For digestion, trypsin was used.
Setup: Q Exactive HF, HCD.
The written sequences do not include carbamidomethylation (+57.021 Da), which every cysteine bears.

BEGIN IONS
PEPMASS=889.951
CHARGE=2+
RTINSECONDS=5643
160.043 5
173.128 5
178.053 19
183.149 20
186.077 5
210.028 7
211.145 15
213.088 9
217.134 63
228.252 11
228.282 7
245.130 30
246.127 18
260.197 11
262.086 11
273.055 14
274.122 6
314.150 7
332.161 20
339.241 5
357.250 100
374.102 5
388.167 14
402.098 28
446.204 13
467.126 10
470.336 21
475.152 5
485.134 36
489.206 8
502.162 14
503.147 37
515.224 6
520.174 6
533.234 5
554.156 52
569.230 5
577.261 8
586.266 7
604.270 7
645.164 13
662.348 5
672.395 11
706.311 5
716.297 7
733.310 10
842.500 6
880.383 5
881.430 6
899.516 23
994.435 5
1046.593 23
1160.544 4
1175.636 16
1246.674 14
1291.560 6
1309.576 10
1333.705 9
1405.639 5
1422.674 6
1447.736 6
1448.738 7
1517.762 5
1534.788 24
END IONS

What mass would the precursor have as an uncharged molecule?
1777.887 Da = 2 × (m/z − 1.00728).

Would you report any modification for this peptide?
Negative.

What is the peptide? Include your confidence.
{"PFSNSAEFGGISDIPLK": "99%"}

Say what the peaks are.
{"y2": 260.197, "y3": 357.250, "y4": 470.336, "y6": 672.395, "y8": 842.500, "y9": 899.516, "y10": 1046.593, "y11": 1175.636, "y12": 1246.674, "y13": 1333.705, "y14": 1447.736, "y15": 1534.788, "b2": 245.130, "b3": 332.161, "b4": 446.204, "b5": 533.234, "b6": 604.270, "b7": 733.310, "b8": 880.383, "b10": 994.435, "b13": 1309.576, "b14": 1422.674, "y3-H2O": 339.241, "y15-NH3": 1517.762, "b3-H2O": 314.150, "b5-H2O": 515.224, "b6-H2O": 586.266, "b7-NH3": 716.297, "b13-H2O": 1291.560, "b14-NH3": 1405.639, "a2": 217.134, "prec-NH3²⁺": 881.430, "int IP-CO": 183.149, "int IP": 211.145, "y14 isotope": 1448.738}

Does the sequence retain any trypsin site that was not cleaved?
It has none.